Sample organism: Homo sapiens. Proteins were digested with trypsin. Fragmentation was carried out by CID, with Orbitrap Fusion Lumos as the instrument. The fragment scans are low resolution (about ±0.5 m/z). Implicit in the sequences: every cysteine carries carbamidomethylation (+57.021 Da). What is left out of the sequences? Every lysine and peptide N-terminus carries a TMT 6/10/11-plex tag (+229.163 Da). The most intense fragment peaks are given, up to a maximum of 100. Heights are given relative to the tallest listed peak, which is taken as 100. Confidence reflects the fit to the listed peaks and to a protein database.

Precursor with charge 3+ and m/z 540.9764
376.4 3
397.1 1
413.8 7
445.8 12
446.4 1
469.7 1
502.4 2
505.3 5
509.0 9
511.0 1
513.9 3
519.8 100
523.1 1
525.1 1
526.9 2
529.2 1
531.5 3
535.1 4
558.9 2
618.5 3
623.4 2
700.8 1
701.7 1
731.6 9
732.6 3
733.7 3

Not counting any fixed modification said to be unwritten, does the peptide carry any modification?
Yes, this peptide has oxidation on M4.

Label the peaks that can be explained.
- 376.4: y1
- 505.3: y2
- 731.6: y4
- 445.8: b5^2+
- 502.4: b6^2+
- 535.1: precursor-H2O^3+
- 732.6: y4 isotope

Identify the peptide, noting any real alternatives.
RQNM(+15.99)DLLEK
Confidence: 0.99

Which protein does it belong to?
TBC1 domain family member 4 (TBC1D4, O60343), residues 1211 to 1219.